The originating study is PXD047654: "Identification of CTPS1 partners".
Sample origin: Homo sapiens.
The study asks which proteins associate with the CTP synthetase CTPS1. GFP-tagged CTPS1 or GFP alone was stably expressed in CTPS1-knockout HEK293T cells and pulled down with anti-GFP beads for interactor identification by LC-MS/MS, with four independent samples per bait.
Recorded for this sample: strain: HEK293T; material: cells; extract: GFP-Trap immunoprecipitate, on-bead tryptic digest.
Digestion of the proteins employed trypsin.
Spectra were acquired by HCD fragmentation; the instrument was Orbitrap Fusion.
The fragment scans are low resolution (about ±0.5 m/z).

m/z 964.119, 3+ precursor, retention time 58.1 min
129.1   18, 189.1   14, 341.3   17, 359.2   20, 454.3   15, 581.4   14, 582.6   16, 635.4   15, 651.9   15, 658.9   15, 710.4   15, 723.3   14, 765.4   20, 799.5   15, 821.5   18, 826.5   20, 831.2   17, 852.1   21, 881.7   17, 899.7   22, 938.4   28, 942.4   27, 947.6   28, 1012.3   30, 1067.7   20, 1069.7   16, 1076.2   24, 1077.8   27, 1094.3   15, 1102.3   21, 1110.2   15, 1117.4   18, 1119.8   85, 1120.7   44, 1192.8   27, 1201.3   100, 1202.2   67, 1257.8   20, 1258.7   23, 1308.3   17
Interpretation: STSTLYSQFQTAESENRSYEGTLYK (90%)
Modifications: none | Backbone bonds with an ion: 11 of 24 | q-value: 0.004 | Protein's organism: Homo sapiens | Stretches of unproven order: S1-T2, Q10-E15, N16-Y19, G21-K25
Peak annotations:
ion	m/z
y1-H2O	129.1
b2	189.1
b4-H2O	359.2
y5	581.4
b6-H2O	635.4
y6	710.4
b15^2+	831.2
y16^2+	938.4
y8-H2O	942.4
y17^2+	1012.3
y18^2+	1076.2
y19^2+	1119.8
y20^2+	1201.3
y21^2+	1257.8
y22^2+	1308.3